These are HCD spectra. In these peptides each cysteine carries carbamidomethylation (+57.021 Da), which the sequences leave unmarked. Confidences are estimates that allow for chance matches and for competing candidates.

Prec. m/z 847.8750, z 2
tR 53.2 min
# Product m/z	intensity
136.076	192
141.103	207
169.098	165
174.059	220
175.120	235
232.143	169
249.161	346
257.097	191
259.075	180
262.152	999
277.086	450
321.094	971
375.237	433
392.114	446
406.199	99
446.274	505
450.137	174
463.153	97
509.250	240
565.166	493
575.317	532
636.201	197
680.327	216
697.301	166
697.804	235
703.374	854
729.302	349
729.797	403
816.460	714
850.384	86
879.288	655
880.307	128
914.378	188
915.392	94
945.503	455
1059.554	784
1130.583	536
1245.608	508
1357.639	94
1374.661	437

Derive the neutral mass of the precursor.
(m/z − 1.00728) × 2 = 1693.735 Da.

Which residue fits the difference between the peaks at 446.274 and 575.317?
Difference 129.043, in line with glutamate (E) (residue mass 129.043).

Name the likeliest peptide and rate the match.
(+42.01)-MM(+15.99)EDANEIQEALSR
Estimated confidence: 0.90
Close rivals: (+42.01)-M(+15.99)MEDANEIQEALSR 0.05

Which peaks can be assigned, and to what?
175.120: y1, 262.152: y2, 375.237: y3, 446.274: y4, 575.317: y5, 703.374: y6, 816.460: y7, 945.503: y8, 1059.554: y9, 1130.583: y10, 1245.608: y11, 1374.661: y12, 174.059: b1, 321.094: b2, 450.137: b3, 565.166: b4, 636.201: b5, 879.288: b7, 1357.639: y12-NH3, 257.097: b2-CH4SO, 259.075: internal M(+15.99)E-H2O, 277.086: internal M(+15.99)E, 392.114: internal M(+15.99)ED, 463.153: internal M(+15.99)EDA